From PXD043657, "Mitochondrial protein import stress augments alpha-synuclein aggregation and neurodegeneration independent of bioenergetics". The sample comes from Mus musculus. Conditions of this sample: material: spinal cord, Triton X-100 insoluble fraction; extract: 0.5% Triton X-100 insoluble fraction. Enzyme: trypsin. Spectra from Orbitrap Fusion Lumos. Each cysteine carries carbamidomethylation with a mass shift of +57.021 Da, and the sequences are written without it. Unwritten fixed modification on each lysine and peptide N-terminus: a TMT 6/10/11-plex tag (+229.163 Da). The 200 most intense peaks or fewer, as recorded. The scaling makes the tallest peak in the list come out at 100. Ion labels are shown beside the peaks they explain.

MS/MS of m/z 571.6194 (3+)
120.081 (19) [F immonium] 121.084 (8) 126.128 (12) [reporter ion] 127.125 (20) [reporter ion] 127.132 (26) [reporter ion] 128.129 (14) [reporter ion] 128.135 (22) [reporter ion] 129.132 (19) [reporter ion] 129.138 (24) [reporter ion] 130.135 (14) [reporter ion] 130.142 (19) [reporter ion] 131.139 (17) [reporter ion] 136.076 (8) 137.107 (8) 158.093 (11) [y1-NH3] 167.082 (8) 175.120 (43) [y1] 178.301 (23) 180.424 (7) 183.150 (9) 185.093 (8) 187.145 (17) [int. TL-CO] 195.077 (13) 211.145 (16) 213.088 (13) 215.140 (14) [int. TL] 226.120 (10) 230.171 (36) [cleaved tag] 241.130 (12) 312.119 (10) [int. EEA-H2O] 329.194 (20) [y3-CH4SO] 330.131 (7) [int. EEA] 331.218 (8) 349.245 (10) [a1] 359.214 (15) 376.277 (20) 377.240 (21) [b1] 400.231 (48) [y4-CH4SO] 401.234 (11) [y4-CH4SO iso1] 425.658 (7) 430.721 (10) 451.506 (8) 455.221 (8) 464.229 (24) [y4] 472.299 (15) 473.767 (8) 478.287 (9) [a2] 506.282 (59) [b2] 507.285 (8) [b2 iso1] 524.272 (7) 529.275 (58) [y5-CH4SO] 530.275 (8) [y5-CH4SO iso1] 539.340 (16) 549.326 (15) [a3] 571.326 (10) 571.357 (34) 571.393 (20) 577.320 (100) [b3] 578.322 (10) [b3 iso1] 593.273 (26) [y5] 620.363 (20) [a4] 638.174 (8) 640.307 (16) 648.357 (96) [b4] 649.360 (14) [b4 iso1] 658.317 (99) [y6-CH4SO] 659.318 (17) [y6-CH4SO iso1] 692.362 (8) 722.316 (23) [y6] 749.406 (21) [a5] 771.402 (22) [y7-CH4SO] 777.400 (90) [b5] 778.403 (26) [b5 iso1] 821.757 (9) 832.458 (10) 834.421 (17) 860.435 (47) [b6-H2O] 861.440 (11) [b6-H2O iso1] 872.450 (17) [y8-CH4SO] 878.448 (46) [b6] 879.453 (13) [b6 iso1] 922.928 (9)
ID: FEAAETLEEAAM[Oxidation]R - 99%
Mods: oxidation on M12
Theoretical neutral mass: 1711.8290 Da
Bond coverage: 10 of 12
Protein: Kinesin light chain 1 (Klc1, O88447)
Protein positions: 479-491
Residues the ladder does not order: A10-M12